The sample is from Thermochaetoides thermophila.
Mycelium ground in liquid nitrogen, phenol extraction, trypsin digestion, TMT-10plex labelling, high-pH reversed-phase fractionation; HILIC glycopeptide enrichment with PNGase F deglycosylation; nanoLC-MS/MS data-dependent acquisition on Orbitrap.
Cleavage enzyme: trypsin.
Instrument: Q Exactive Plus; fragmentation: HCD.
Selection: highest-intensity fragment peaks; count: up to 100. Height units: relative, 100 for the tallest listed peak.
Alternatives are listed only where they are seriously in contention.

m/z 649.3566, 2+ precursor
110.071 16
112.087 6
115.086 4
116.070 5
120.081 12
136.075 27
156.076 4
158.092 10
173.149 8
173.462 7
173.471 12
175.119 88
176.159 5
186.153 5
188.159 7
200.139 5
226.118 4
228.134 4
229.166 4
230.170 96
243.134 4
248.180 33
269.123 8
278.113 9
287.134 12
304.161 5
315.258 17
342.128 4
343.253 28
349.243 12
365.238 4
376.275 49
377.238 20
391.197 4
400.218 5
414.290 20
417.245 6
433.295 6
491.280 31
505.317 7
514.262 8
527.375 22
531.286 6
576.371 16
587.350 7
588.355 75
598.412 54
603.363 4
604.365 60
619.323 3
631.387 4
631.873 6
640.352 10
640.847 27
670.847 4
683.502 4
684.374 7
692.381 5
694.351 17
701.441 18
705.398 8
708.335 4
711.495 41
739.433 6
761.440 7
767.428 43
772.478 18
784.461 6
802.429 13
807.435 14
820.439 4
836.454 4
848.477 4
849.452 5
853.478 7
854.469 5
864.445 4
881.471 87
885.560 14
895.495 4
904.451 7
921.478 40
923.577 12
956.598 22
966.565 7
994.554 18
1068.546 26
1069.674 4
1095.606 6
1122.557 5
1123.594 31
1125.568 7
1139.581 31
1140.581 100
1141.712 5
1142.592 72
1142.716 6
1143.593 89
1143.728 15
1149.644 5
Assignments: y1 = 175.119, y2 = 304.161, y3 = 417.245, y4 = 531.286, y5 = 694.351, y6 = 807.435, y7 = 921.478, b1 = 377.238, b2 = 491.280, b3 = 604.365, b4 = 767.428, b5 = 881.471, b6 = 994.554, b7 = 1123.594, y1-NH3 = 158.092, y2-NH3 = 287.134, y3-NH3 = 400.218, y4-NH3 = 514.262, y7-NH3 = 904.451, b5-NH3 = 864.445, a1 = 349.243, a3 = 576.371, a4 = 739.433, a5 = 853.478, a6 = 966.565, a7 = 1095.606, parent-H2O(2+) = 640.352, parent-NH3(2+) = 640.847, int(NLY) = 391.197, immonium R-NH3 = 112.087, immonium F = 120.081, immonium Y = 136.075, intact tag = 230.170
Interpretation: [+229.1629]-FNLYNIER [0.99]
Molecular formula: C57[13C]4H93N14[15N]O16
Matched intensity: 42%
Backbone bonds with an ion: 7 of 7
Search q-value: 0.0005
Taxon: Chaetomium thermophilum
Observed mass: 1296.699 Da
Residues whose order the peaks leave open: none
Probably co-isolated: [+229.1629]-IALAIPDK[+229.1629] (2+, m/z 649.93): y1 = 376.275, b2 = 414.290, b3 = 527.375, y3 = 588.355, b4 = 598.412, y4 = 701.441, b5 = 711.495, y5 = 772.478, y6 = 885.560, b7 = 923.577, y7 = 956.598